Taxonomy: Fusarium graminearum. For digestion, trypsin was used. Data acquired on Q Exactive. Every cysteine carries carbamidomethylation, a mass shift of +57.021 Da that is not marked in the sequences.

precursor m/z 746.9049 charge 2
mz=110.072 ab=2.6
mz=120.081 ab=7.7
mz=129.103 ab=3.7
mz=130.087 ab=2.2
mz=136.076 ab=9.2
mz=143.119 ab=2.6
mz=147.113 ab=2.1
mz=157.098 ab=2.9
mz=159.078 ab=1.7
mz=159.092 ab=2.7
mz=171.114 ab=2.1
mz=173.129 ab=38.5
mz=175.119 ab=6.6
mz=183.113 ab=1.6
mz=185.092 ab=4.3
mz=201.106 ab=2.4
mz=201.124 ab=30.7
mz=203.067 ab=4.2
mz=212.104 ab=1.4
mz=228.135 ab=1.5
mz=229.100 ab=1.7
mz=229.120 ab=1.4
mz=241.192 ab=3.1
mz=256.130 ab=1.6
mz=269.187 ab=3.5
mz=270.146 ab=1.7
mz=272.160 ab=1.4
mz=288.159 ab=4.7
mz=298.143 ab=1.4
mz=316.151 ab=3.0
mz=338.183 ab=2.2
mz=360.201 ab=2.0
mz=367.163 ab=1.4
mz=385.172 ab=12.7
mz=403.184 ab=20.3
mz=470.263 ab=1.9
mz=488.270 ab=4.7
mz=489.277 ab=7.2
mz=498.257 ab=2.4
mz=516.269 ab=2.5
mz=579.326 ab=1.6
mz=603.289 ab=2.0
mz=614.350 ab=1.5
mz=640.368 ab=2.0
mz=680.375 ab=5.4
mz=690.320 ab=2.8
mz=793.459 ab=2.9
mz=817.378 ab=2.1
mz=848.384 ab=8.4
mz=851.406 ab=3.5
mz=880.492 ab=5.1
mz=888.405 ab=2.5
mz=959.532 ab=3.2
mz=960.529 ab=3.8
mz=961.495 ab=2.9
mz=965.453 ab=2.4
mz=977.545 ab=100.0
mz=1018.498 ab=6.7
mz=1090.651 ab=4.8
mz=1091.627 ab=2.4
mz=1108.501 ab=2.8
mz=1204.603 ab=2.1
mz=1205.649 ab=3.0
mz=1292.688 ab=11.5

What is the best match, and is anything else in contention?
SISDIPSLTQLYR, almost certain, 99%

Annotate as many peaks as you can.
175.119	y1
338.183	y2
579.326	y4
680.375	y5
793.459	y6
880.492	y7
977.545	y8
489.277	y8++
1205.649	y10
1292.688	y11
201.124	b2
288.159	b3
403.184	b4
516.269	b5
959.532	y8-H2O
183.113	b2-H2O
270.146	b3-H2O
385.172	b4-H2O
498.257	b5-H2O
173.129	a2
488.270	a5
157.098	int PS-CO
185.092	int PS
203.067	int SD
229.120	int DI
298.143	int ISD-H2O
316.151	int ISD
640.368	int PSLTQL
136.076	imm. Y
960.529	y8-H2O isotope